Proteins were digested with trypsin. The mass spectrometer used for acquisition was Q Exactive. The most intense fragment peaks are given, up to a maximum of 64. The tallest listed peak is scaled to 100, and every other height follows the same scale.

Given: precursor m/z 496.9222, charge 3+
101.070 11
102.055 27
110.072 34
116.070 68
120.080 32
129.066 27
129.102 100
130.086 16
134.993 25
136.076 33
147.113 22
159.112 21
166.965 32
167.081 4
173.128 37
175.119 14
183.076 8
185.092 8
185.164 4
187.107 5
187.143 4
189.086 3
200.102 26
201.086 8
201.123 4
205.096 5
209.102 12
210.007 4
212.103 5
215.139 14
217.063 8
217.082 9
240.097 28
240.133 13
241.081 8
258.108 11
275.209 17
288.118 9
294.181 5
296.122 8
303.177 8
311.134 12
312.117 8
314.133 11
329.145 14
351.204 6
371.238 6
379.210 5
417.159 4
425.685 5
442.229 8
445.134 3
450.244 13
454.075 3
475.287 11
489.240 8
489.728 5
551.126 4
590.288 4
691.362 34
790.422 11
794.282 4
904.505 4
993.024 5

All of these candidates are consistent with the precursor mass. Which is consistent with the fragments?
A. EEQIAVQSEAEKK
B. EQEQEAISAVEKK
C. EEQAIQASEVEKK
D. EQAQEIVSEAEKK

EQAQEIVSEAEKK, choice D. The b and y ions that match come to 4 for A, 3 for B, 3 for C and 6 for D.

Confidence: 99%
Ions assigned: 147.113 -> y1 | 275.209 -> y2 | 475.287 -> y4 | 691.362 -> y6 | 258.108 -> b2 | 329.145 -> b3 | 129.102 -> y1-H2O | 130.086 -> y1-NH3 | 240.097 -> b2-H2O | 241.081 -> b2-NH3 | 311.134 -> b3-H2O | 312.117 -> b3-NH3 | 102.055 -> a1 | 288.118 -> int(SEA) | 417.159 -> int(SEAE) | 442.229 -> int(AQEI) | 101.070 -> Imm-Q